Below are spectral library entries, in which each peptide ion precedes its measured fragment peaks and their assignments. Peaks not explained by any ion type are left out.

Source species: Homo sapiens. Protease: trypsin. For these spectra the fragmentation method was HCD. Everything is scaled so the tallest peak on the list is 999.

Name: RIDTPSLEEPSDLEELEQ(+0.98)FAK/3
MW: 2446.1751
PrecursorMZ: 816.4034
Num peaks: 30
185.09 74 internal-PS
201.12 123 y2-NH3
215.14 78 internal-LE-CO
243.13 102 internal-LE
259.09 78 internal-EE
300.12 190 internal-PSD
365.22 117 y3
372.17 107 internal-LEE
385.22 115 b3
486.27 118 b4
494.26 104 y4
542.25 79 internal-PSDLE
623.31 117 y5
652.34 173 b6-H2O
670.35 258 b6
703.84 379 y12 2+
736.39 135 y6
755.44 72 a7
783.44 452 b7
865.43 197 y7
912.48 570 b8
976.46 167 y8-H2O
994.47 273 y8
1013.53 182 a9
1041.52 999 b9
1107.56 144 y9
1222.58 142 y10
1309.61 155 y11
1340.63 138 b12
1406.66 468 y12
Posterior probability: 99%

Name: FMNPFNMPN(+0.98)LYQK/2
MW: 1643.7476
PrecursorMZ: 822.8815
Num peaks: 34
212.10 29 internal-NP
213.09 23 internal-PN(+0.98)
217.13 151 internal-PF-CO
218.10 22 internal-MN-CO
245.13 101 internal-PF
246.09 115 internal-MN
251.12 709 a2
257.16 41 y2-H2O
258.14 149 y2-NH3
262.12 32 internal-FN
275.17 84 y2
279.12 443 b2
292.13 21 internal-YQ
326.17 103 internal-PN(+0.98)L
359.17 275 internal-NPF
393.16 243 b3
438.23 174 y3
462.22 35 a4
490.21 141 b4
551.32 202 y4
617.29 30 internal-PN(+0.98)LYQ
618.29 50 y10-NH3 2+
620.26 90 b5-NH3
626.80 232 y10 2+
637.29 29 b5
683.83 29 y11 2+
734.30 37 b6-NH3
763.40 999 y6
882.37 49 b7
894.44 282 y7
1008.48 379 y8
1155.55 232 y9
1252.60 863 y10
1366.63 168 y11
Posterior probability: 99%

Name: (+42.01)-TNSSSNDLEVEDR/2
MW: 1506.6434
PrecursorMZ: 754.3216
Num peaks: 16
144.06 93 b1
175.12 508 y1
240.10 603 b2-H2O
258.11 221 b2
290.14 560 y2
327.13 481 b3-H2O
345.14 189 b3
414.16 198 b4-H2O
419.19 904 y3
518.25 999 y4
647.29 547 y5
760.38 724 y6
875.41 230 y7
989.45 530 y8
1076.47 377 y9
1163.51 362 y10
Posterior probability: 99%

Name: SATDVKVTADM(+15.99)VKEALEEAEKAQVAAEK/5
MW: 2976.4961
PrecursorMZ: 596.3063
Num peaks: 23
129.10 999 y1-H2O
130.09 141 y1-NH3
131.08 715 a2
147.11 248 y1
159.08 294 b2
258.15 105 y2-H2O
276.16 97 y2
347.19 147 y3
418.23 157 y4
422.75 73 y8 2+
456.21 79 b5-H2O
517.30 70 y5
522.79 87 y10 2+
587.32 111 y11 2+
645.36 98 y6
702.37 80 y19 3+
716.39 257 y7
726.05 100 y20 3+
759.73 147 y21 3+
808.43 87 y15 2+
808.93 99 y15 2+ 13C
844.49 131 y8
973.55 73 y9
Posterior probability: 99%